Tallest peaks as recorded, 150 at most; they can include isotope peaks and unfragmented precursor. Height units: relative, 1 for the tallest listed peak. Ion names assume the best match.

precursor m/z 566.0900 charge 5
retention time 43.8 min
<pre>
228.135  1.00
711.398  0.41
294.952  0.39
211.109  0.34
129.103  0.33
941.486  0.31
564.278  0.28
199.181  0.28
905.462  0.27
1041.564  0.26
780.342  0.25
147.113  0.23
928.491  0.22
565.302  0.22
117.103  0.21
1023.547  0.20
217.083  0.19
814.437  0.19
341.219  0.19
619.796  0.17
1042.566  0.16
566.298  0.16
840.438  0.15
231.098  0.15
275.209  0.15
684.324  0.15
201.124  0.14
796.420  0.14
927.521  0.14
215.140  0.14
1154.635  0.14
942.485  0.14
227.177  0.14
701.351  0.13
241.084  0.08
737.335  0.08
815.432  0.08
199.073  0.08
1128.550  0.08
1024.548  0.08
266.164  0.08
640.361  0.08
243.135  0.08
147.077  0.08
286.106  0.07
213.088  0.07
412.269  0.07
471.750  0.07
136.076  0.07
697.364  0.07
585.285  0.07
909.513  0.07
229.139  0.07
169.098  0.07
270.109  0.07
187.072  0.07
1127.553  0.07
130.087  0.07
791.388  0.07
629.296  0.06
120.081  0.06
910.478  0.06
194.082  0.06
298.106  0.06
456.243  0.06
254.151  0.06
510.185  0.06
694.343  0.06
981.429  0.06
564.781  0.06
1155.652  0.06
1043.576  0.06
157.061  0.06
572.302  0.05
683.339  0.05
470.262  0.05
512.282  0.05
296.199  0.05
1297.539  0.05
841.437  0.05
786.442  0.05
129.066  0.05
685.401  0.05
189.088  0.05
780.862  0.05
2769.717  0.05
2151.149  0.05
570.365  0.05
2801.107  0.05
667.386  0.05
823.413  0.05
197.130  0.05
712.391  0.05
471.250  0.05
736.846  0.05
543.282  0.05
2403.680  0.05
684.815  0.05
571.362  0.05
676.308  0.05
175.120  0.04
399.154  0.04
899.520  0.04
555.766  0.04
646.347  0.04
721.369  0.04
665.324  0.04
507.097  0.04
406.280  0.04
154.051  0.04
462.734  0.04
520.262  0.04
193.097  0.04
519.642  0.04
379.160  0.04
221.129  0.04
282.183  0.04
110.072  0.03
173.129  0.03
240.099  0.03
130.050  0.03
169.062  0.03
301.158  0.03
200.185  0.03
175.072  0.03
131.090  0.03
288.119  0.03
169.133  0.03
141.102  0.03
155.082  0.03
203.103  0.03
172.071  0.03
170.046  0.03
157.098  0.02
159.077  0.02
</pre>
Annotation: 110.07: imm. H | 129.10: y(1)-18 | 130.09: y(1)-17 | 147.08: SS-28 internal | 147.11: y(1) | 157.06: SS-18 internal | 159.08: GT internal | 169.06: EG-18 internal | 173.13: IS-28 internal | 175.07: SS internal | 187.07: EG internal | 189.09: SE-28 internal | 197.13: TI-18 internal | 199.07: SE-18 internal | 199.18: IL-28 internal | 200.19: IL-28 internal 13C | 201.12: IS internal | 203.10: ET-28 internal | 211.11: b(2)-17 | 213.09: ET-18 internal | 215.14: TI internal | 217.08: SE internal | 227.18: IL internal | 228.14: b(2) | 229.14: b(2) 13C | 231.10: ET internal | 243.14: IE internal | 266.16: HK internal | 270.11: GET-18 internal | 275.21: y(2) | 288.12: GET internal | 341.22: b(3) | 412.27: y(3) | 462.73: y(8)-17^2 | 470.26: b(4) | 471.25: y(8)^2 | 512.28: b(10)-18^2 | 555.77: y(10)-17^2 | 564.28: y(10)^2 | 564.78: y(10)^2 13C | 585.29: b(5) | 619.80: y(11)-18^2 | 640.36: y(5) | 684.32: y(12)-18^2 | 684.82: y(12)-17^2 | 711.40: y(6) | 712.39: b(14)-18^2 | 736.85: y(13)^2 | 780.34: y(14)^2 | 823.41: y(7)-17 | 840.44: y(7) | 841.44: y(7) 13C | 910.48: b(9)-18 | 928.49: b(9) | 941.49: y(8) | 942.49: y(8) 13C | 1023.55: b(10)-18 | 1024.55: b(10)-18 13C | 1041.56: b(10) | 1042.57: b(10) 13C | 1043.58: b(10) 13C2 | 1127.55: y(10) | 1128.55: y(10) 13C | 1154.64: b(11)
Best candidate: VQIEDGKGTILISSEEGETEANNHKK - 99%
Mods: none; Chemical formula: C118H196N34O46; Theoretical neutral mass: 2825.4043 Da; Mass error: +3.3 ppm; Intensity explained: 63%; Bonds covered: 17 of 25; Protein match: SUMO-activating enzyme subunit 2 (UBA2, Q9UBT2); Measured neutral mass: 2825.414 Da; Residues the ladder does not order: V1-Q2, G6-T9, S14-E16, G17-E18

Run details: Sample organism: Homo sapiens. Fragment ions were generated by HCD.